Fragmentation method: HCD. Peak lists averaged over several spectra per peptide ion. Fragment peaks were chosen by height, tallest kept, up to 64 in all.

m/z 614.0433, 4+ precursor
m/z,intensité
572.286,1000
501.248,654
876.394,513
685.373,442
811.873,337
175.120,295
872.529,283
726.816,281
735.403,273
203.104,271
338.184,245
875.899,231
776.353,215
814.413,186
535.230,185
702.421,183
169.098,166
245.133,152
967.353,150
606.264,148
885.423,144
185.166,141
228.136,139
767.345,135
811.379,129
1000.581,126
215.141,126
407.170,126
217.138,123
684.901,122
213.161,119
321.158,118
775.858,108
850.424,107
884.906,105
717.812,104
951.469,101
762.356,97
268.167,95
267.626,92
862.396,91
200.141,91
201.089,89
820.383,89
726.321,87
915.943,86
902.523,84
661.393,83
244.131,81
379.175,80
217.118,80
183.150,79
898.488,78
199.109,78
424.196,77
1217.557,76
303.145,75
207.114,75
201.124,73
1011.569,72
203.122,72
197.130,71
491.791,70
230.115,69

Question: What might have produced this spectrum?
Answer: QGTHQAMDDIRESVAELAYYR
Chance of being right: 99%

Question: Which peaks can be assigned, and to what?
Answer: 175.12 y1 | 338.18 y2 | 501.25 y3 | 572.29 y4 | 685.37 y5 | 814.41 y6 | 735.40 y12 2+ | 850.42 y14 2+ | 915.94 y15 2+ | 951.47 y16 2+ | 424.20 b4 | 820.38 b15 2+ | 884.91 b16 2+ | 321.16 y2-NH3 | 407.17 b4-NH3 | 535.23 b5-NH3 | 267.63 b5-H2O 2+ | 606.26 b6-NH3 | 303.15 b6-H2O 2+ | 726.32 b13-H2O 2+ | 726.82 b13-NH3 2+ | 775.86 b14-H2O 2+ | 776.35 b14-NH3 2+ | 811.38 b15-H2O 2+ | 811.87 b15-NH3 2+ | 875.90 b16-H2O 2+ | 876.39 b16-NH3 2+ | 201.09 int. AE

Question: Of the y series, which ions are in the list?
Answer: y1, y2, y3, y4, y5, y6, y12, y14, y15 and y16.

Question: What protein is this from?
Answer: Oligoribonuclease (orn, P0A784), residues 155 to 175.

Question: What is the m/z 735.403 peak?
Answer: The peak at m/z 735.403 is y12 2+: the last 12 residues (IRESVAELAYYR), charge 2+.

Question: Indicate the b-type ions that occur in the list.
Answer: b4, b15 and b16.